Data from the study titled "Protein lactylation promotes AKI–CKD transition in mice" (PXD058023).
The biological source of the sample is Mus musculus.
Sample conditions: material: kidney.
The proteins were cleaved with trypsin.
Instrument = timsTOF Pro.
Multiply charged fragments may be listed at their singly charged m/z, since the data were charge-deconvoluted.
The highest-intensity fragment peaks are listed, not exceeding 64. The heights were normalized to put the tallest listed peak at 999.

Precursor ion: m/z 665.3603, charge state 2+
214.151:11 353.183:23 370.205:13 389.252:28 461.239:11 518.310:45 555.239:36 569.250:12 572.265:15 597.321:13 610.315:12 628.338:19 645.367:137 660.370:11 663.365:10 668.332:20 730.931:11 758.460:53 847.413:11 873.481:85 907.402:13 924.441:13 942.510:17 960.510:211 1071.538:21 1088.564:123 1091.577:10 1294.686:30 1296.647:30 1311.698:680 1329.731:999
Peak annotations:
* 389.252 = y2
* 645.367 = y4
* 758.460 = y5
* 873.481 = y6
* 960.510 = y7
* 1088.564 = y8
* 370.205 = b3
* 572.265 = b5
* 628.338 = y4-NH3
* 942.510 = y7-H2O
* 1071.538 = y8-NH3
* 353.183 = b3-NH3
* 555.239 = b5-NH3
* 668.332 = b6-NH3
* 924.441 = b8-NH3
Peptide: QLQSDLQQK(+86.04)R
Confidence: 90%
Modified residues: hydroxyisobutyrylation on K9 | Precursor error: +0.9 ppm | Cleavages seen: 6 of 9